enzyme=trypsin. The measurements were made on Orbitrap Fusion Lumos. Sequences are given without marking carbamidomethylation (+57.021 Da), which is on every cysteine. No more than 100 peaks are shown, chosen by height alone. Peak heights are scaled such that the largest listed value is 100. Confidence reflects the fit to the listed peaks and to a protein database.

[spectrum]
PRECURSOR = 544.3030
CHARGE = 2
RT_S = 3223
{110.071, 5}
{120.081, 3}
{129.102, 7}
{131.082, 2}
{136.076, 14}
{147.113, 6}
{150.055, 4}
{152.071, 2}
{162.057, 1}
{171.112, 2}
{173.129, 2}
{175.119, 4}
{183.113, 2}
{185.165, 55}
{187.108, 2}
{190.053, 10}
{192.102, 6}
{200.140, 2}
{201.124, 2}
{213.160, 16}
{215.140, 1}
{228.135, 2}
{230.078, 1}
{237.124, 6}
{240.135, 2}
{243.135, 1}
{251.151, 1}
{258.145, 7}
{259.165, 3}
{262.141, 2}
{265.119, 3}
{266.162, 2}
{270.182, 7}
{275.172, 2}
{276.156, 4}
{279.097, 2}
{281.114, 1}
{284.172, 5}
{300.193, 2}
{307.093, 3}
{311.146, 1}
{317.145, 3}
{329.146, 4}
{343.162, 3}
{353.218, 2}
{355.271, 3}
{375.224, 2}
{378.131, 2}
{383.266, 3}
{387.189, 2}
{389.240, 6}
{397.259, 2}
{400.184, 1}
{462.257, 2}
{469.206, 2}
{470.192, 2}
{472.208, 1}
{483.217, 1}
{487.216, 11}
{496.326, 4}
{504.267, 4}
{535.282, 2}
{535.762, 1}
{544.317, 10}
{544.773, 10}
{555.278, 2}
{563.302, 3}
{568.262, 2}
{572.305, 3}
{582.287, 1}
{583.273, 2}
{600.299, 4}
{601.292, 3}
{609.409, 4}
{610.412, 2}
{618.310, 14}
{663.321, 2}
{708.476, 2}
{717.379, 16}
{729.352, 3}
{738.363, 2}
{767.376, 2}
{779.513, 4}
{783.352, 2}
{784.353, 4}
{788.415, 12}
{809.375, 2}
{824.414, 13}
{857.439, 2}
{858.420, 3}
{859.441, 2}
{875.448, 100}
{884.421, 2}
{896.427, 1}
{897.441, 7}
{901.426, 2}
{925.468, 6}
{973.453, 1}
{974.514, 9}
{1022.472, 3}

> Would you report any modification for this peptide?
None.

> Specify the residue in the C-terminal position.
Lysine (K)

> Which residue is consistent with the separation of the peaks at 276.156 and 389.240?
Delta = 113.084; match: leucine or isoleucine (L/I) (residue mass 113.084).

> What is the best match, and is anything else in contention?
1) LVSAVNDIEK - secure

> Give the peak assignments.
  875.448 y_8
  185.165 a_2
  717.379 y_6
  213.160 b_2
  618.310 y_5
  788.415 y_7
  974.514 y_9
  258.145 y_2-H2O
  129.102 y_1-H2O
  147.113 y_1
  389.240 y_3
  504.267 y_4
  329.146 internal VND
  276.156 y_2
  600.299 y_5-H2O
  343.162 internal NDI
  858.420 y_8-NH3
  857.439 y_8-H2O
  171.112 internal AV
  353.218 b_4-H2O
  187.108 internal VS
  300.193 b_3
  230.078 internal ND
  472.208 internal NDIE
  400.184 internal AVND
  243.135 internal IE
  215.140 internal IE-CO
Further peaks fit a co-eluting peptide: YTGGFTSIDK, 2+, precursor 544.77. Ions: y_2 262.141, b_2 265.119, y_3 375.224, y_4 462.257, y_5 563.302, y_8 824.414, y_9 925.468